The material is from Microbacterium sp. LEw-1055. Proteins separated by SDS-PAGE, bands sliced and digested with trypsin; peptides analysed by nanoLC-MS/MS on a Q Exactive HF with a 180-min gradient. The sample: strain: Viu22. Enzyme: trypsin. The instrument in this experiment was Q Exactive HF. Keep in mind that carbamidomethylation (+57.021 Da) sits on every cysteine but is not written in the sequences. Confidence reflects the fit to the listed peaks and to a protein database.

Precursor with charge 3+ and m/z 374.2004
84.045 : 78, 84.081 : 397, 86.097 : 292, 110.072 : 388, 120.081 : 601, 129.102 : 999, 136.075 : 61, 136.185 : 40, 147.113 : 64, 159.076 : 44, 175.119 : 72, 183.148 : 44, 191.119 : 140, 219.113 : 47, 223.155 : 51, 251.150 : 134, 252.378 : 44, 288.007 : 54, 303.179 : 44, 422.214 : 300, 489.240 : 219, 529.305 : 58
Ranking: {"HLGNPLGEQR": "99%"}
Modified residues: none; Elemental formula: C47H77N17O15; Mass error: +0.8 ppm; Backbone bonds with an ion: 5 of 9; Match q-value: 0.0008; Observed mass: 1119.579 Da
Explained peaks: H immonium (110.07), b4+ (422.21), L/I immonium (86.10), y4+ (489.24), b2+ (251.15), E-H2O immonium (84.05), y1+ (175.12), a2+ (223.16), y2+ (303.18)